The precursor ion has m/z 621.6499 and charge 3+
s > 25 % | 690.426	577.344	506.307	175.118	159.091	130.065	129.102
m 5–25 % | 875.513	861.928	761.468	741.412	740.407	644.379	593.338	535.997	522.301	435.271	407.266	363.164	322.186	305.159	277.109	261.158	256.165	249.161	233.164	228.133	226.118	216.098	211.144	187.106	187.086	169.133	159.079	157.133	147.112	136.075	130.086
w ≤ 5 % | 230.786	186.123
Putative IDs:
  DKGWWWENAIAALFR (0.99)
PTMs: none | Theoretical neutral mass: 1861.9264 Da | Error: +0.8 ppm | Backbone bonds with an ion: 8 of 14 | Source protein: N-acylethanolamine-hydrolyzing acid amidase (NAAA, Q02083) | Species: Homo sapiens | Measured neutral mass: 1861.928 Da
Fragment assignments:
- 175.118: y1
- 322.186: y2
- 435.271: y3
- 506.307: y4
- 577.344: y5
- 690.426: y6
- 761.468: y7
- 875.513: y8
- 305.159: y2-NH3
- 226.118: b2-H2O
- 186.123: KG internal
- 233.164: LF-CO internal
- 256.165: AIA internal
- 261.158: LF internal
- 159.091: imm(W)

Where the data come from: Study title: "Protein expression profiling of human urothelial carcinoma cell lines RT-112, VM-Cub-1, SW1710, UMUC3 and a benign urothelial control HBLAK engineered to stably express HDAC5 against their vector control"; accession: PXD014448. The sample was prepared from Homo sapiens. The sample: strain: VM-CUB-1; material: cultured cells; genotype: empty vector control; health: urothelial carcinoma; medium: DMEM GlutaMAX with 10% fetal calf serum. Enzymatic digestion was performed using trypsin. Fragment spectra were generated by HCD and measured on Q Exactive.